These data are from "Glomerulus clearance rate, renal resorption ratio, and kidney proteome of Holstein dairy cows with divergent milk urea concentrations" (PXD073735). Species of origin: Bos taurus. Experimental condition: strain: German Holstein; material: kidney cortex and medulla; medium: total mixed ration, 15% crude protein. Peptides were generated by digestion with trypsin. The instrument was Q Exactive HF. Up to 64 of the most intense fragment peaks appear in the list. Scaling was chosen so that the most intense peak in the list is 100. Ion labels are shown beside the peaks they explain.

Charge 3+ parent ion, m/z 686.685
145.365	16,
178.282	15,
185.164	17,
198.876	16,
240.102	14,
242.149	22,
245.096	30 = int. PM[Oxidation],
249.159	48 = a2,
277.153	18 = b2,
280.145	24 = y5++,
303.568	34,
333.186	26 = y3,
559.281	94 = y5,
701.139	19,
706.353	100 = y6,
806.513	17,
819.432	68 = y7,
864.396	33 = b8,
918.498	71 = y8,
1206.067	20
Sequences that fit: {"YINAGTPM[Oxidation]YLVIFPEGTR": "high"}
Mods: oxidation on M8
Elemental formula: C95H144N22O27S
Bonds covered: 7 of 17
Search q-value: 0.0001
Order not shown by the fragments: Y1-I2, N3-M8, Y9-L10, P14-E15, G16-R18